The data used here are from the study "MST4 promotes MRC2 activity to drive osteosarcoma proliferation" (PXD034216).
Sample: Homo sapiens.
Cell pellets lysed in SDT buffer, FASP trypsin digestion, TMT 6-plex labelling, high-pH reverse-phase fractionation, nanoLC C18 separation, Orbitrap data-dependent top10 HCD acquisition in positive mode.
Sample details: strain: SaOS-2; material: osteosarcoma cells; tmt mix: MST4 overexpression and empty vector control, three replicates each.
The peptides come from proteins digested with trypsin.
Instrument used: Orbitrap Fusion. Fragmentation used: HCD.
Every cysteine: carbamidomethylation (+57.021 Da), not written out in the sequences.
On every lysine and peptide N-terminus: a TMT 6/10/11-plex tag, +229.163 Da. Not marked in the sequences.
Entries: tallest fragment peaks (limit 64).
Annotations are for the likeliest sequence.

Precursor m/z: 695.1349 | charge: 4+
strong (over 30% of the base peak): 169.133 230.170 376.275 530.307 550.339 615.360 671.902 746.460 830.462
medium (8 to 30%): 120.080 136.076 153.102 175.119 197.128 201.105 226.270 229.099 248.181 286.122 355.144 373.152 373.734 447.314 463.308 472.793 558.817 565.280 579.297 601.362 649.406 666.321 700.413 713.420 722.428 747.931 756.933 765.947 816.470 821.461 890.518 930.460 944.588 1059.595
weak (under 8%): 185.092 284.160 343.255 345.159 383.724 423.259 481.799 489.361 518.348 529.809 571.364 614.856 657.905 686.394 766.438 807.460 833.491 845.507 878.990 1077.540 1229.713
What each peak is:
- 169.133: internal PV-CO
- 185.092: internal SP
- 197.128: internal PV
- 201.105: internal PM-CO
- 229.099: internal PM
- 230.170: cleaved tag
- 284.160: internal SPV
- 286.122: internal PMG
- 373.152: internal PMGS
- 373.734: y5^2+
- 376.275: y1
- 423.259: b3^2+
- 463.308: y2
- 472.793: b4^2+
- 530.307: b5^2+
- 550.339: y3
- 558.817: b6^2+
- 615.360: b7^2+
- 649.406: y4
- 671.902: b8^2+
- 713.420: b9-H2O^2+
- 722.428: b9^2+
- 746.460: y5
- 756.933: b10-H2O^2+
- 765.947: b10^2+
- 816.470: y6-NH3
- 821.461: b11-H2O^2+
- 830.462: b11^2+
- 833.491: y6
- 845.507: b3
- 878.990: b12^2+
- 890.518: y7
- 944.588: b4
- 1229.713: b7
ID: EKEVDGLLTSEPMGSPVSSK
ID confidence: near certain
Modifications: only the fixed ones | Molecular formula: C112[13C]12H208N25[15N]3O40S | Calculated monoisotopic mass: 2776.5137 Da | Precursor mass error: -1.2 ppm | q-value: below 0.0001 | Organism: Homo sapiens | Observed mass: 2776.510 Da | Order not fixed by the main ion series: E1-E3